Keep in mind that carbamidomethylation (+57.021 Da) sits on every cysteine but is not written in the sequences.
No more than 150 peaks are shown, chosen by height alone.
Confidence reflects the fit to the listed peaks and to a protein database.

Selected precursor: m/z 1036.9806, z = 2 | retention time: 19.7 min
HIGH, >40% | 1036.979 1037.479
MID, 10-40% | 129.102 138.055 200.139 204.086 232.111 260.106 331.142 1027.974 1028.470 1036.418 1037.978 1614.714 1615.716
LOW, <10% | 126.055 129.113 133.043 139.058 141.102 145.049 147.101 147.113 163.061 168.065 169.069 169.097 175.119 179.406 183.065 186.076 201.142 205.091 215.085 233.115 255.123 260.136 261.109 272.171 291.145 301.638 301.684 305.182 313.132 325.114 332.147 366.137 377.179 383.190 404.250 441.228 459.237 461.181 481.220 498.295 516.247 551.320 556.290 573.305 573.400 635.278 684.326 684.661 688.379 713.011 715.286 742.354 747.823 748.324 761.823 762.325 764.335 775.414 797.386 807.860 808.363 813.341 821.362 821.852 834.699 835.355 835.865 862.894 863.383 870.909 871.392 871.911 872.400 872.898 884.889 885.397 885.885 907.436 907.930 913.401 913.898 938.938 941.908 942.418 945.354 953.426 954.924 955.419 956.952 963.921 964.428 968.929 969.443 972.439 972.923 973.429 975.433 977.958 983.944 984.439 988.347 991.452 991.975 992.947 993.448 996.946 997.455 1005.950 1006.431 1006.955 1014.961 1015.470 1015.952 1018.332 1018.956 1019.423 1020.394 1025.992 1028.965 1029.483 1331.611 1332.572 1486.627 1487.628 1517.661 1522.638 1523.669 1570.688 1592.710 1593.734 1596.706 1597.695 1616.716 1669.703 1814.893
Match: CVAKPGESCSTVSHFVGTK with a sodium ion in place of a proton (+21.982 Da) (unlocalised)
ID confidence: fairly confident, 90%
Annotated peaks: 129.102 y1-H2O, 133.043 a1, 147.113 y1, 200.139 internal AK, 201.142 internal AK isotope, 232.111 a2, 233.115 a2 isotope, 260.106 b2, 261.109 b2 isotope, 305.182 y3, 313.132 b3-H2O, 331.142 b3, 332.147 b3 isotope, 404.250 y4, 441.228 b4-H2O, 459.237 b4, 551.320 y5, 556.290 b5, 688.379 y6, 761.823 b14 2+, 762.325 b14 2+ isotope, 764.335 b7, 775.414 y7, 807.860 y15 2+, 808.363 y15 2+ isotope, 835.355 b15 2+, 862.894 y16-H2O 2+, 871.911 y16 2+, 884.889 b16 2+, 885.397 b16 2+ isotope, 907.436 y17 2+, 907.930 y17 2+ isotope, 913.401 b17 2+, 913.898 b17 2+ isotope, 954.924 b18-H2O 2+, 955.419 b18-H2O 2+ isotope, 956.952 y18 2+, 963.921 b18 2+, 964.428 b18 2+ isotope, 1027.974 precursor-H2O 2+, 1028.470 precursor-H2O 2+ isotope, 1028.965 precursor-H2O 2+ 2nd isotope, 1036.979 precursor 2+, 1037.479 precursor 2+ isotope, 1037.978 precursor 2+ 2nd isotope, 1517.661 y14, 1522.638 b14, 1596.706 y15-H2O, 1614.714 y15, 1615.716 y15 isotope, 1616.716 y15 2nd isotope, 1669.703 b15

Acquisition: organism=Mus musculus. Sample details: material: prostate tissue small extracellular vesicles; extract: ultracentrifugation with iodixanol density cushion. Protein cleavage by trypsin. Spectra from Q Exactive HF, fragmentation method HCD.